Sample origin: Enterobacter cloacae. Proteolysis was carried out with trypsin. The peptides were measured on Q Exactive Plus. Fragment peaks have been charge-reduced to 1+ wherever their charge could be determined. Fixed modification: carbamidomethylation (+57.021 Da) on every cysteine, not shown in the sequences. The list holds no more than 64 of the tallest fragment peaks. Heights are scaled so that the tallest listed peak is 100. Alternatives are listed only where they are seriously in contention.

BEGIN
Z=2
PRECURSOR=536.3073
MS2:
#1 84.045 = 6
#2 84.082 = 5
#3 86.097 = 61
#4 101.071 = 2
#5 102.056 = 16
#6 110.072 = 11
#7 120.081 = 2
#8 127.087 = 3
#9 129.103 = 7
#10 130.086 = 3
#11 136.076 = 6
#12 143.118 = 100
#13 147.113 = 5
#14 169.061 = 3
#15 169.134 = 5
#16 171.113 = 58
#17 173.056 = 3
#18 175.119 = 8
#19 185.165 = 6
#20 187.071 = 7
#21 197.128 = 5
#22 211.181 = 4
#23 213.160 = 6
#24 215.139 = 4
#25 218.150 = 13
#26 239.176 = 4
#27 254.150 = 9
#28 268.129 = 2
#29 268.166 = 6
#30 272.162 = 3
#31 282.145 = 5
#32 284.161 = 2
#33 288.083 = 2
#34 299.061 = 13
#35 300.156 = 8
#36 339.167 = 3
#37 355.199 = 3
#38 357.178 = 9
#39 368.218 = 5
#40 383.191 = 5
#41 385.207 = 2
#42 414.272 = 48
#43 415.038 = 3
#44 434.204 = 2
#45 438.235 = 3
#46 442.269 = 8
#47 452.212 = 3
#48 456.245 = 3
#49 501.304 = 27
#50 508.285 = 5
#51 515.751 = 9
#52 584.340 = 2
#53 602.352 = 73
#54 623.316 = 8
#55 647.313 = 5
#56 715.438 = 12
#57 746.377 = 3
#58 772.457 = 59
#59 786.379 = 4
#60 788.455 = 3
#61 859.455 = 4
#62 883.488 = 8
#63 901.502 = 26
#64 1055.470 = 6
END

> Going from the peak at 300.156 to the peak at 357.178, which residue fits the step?
The observed gap, 57.022, agrees with the residue mass of glycine (G), 57.021.

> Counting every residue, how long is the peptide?
It contains 11 residues.

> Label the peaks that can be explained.
147.113 is y1 +K; 218.150 is y2 +A; 414.272 is y4 +PV; 501.304 is y5 +S; 602.352 is y6 +T; 715.438 is y7 +I; 772.457 is y8 +G; 901.502 is y9 +E; 171.113 is b2 +GL; 300.156 is b3 +E; 357.178 is b4 +G; 129.103 is y1-H2O; 130.086 is y1-NH3; 584.340 is y6-H2O; 883.488 is y9-H2O; 282.145 is b3-H2O; 339.167 is b4-H2O; 143.118 is a2; 272.162 is a3; 169.061 is internal EG-H2O; 169.134 is internal PV-CO; 187.071 is internal EG; 197.128 is internal PV; 215.139 is internal IT; 268.166 is internal PVA; 284.161 is internal SPV; 355.199 is internal SPVA; 385.207 is internal TSPV; 84.045 is imm. E-H2O; 84.082 is imm. K-NH3; 86.097 is imm. L/I; 102.056 is imm. E

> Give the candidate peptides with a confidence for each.
1) GLEGITSPVAK (high, 99%)

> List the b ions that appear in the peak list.
b2, b3 and b4.